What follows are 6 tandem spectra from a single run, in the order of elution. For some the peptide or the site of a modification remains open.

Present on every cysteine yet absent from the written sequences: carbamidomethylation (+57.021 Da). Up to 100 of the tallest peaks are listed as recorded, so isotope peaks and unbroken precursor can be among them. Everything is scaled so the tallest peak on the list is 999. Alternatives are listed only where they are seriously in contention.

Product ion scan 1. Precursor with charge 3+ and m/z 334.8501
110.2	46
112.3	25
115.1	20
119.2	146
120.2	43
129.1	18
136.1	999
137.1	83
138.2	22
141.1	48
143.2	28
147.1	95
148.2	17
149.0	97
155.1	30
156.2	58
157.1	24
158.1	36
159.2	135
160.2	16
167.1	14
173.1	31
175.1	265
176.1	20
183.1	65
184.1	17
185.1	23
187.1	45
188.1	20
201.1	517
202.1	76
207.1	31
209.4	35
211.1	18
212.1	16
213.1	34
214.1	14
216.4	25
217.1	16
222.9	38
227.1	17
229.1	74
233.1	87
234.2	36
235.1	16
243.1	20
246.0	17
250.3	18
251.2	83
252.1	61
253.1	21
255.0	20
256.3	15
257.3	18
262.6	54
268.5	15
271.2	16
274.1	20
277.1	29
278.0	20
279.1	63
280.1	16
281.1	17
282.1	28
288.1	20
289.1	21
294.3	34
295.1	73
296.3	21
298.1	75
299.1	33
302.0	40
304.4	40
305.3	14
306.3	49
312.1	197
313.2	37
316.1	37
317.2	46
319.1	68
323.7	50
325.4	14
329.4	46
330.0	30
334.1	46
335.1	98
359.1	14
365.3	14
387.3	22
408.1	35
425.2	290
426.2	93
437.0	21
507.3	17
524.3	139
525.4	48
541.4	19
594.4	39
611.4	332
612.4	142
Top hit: YDLSVLHR
Assignment confidence: fairly high
Ions assigned: 136.1 -> Y immonium, 175.1 -> y1, 279.1 -> b2, 312.1 -> y2, 425.2 -> y3, 426.2 -> y3 iso1, 524.3 -> y4, 525.4 -> y4 iso1, 611.4 -> y5, 612.4 -> y5 iso1

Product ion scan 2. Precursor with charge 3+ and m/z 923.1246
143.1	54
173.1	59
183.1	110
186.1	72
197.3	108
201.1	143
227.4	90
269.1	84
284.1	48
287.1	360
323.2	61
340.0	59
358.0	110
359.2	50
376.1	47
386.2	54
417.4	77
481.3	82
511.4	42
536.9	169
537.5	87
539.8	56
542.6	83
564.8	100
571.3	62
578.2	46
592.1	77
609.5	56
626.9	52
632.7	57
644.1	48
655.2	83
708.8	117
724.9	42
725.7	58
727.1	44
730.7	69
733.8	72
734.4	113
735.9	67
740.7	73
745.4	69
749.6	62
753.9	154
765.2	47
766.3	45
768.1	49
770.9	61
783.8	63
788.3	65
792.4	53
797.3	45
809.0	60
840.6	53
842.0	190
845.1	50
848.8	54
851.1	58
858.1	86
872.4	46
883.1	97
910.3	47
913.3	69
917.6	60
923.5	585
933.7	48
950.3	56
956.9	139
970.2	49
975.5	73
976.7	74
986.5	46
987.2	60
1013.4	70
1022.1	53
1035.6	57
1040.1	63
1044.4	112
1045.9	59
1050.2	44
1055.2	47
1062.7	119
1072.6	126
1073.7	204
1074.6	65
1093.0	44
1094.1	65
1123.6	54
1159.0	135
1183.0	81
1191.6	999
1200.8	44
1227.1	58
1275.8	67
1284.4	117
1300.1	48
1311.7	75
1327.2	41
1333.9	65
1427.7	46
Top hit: no confident match

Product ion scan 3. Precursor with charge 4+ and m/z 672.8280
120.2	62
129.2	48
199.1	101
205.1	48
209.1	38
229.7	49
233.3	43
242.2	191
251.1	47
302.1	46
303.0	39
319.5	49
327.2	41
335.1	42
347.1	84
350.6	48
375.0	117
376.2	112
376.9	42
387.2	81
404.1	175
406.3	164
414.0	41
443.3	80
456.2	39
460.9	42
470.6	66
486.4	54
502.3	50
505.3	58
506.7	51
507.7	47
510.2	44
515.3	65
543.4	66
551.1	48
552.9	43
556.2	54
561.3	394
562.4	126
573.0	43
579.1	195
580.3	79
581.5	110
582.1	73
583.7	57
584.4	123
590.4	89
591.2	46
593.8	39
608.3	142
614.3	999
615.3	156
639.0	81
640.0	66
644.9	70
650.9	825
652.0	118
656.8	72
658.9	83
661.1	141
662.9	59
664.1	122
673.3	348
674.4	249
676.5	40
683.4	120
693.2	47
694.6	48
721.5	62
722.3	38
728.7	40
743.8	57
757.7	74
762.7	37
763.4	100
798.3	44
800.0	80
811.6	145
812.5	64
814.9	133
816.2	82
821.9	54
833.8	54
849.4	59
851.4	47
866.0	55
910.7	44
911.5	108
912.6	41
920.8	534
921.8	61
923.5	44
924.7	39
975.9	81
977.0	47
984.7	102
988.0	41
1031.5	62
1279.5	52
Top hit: none found

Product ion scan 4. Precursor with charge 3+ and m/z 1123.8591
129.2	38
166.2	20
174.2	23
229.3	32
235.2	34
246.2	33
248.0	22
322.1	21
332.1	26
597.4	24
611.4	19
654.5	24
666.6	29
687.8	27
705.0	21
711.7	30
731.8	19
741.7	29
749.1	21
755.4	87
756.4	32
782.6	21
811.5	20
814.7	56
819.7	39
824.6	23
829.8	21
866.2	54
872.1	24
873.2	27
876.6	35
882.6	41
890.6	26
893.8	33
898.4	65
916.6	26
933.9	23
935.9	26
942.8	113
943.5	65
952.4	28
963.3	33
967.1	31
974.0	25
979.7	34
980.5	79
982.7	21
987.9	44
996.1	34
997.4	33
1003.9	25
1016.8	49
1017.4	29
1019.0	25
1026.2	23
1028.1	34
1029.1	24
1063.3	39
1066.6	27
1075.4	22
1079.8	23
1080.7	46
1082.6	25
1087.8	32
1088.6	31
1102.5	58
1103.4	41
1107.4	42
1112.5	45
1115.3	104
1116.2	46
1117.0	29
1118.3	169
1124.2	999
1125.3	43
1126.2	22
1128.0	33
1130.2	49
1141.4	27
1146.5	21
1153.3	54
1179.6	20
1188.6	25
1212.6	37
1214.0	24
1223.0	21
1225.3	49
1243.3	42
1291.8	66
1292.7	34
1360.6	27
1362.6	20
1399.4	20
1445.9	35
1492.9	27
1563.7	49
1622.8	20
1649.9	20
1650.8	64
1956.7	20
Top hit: not identified

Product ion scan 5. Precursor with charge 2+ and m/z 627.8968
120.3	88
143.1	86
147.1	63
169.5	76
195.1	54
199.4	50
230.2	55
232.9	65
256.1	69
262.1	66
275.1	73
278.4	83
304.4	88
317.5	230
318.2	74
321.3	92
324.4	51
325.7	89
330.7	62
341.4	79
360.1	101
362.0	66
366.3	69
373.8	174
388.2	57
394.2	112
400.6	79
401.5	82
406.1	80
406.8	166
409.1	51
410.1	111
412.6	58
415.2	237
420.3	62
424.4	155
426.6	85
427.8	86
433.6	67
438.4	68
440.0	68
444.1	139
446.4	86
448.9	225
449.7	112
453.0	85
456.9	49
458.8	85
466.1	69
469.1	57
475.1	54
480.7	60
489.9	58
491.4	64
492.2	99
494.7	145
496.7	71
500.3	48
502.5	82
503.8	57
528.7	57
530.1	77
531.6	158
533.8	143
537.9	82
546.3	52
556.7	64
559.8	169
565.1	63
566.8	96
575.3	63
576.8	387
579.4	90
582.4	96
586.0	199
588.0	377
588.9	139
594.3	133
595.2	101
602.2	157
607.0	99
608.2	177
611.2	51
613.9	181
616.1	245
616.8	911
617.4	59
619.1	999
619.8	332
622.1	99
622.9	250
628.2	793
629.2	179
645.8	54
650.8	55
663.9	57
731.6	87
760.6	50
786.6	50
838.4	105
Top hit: no reliable match

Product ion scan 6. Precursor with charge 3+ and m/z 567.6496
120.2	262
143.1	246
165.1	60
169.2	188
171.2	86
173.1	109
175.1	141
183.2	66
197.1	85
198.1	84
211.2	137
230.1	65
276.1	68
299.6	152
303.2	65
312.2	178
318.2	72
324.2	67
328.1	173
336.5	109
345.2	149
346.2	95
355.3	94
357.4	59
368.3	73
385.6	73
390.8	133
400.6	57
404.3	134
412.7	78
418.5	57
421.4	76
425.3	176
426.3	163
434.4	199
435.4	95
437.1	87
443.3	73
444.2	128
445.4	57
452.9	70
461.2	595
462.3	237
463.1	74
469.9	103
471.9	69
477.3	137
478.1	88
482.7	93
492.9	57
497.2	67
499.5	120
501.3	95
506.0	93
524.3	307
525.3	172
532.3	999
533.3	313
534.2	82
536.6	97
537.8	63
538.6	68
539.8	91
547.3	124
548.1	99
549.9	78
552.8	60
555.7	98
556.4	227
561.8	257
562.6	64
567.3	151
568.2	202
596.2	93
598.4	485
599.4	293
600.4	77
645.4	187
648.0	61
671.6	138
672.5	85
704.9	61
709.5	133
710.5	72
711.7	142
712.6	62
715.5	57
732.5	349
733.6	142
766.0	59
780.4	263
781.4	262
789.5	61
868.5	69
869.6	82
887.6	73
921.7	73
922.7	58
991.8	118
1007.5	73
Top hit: GLPVDLVFQSIAGTQR
Assignment confidence: high
Ions assigned: 120.2 -> F immonium, 143.1 -> a2, 171.2 -> b2, 175.1 -> y1, 303.2 -> y2, 404.3 -> y3, 443.3 -> y4-H2O, 444.2 -> y4-NH3, 461.2 -> y4, 462.3 -> y4 iso1, 532.3 -> y5, 533.3 -> y5 iso1, 561.8 -> precursor-H2O 3+, 645.4 -> y6, 715.5 -> y7-NH3, 732.5 -> y7, 733.6 -> y7 iso1, 766.0 -> y14 2+, 1007.5 -> y9

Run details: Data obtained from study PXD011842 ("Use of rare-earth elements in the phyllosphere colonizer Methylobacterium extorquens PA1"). Taxonomy: Methylorubrum extorquens PA1. Conditions of this sample: strain: PA1; material: bacterial cells; setting: in planta (Arabidopsis thaliana phyllosphere). Protease for the digest: trypsin. The peptide ions were fragmented by HCD; the mass spectrometer was Orbitrap Fusion. Fragment m/z values are accurate only to about 0.5.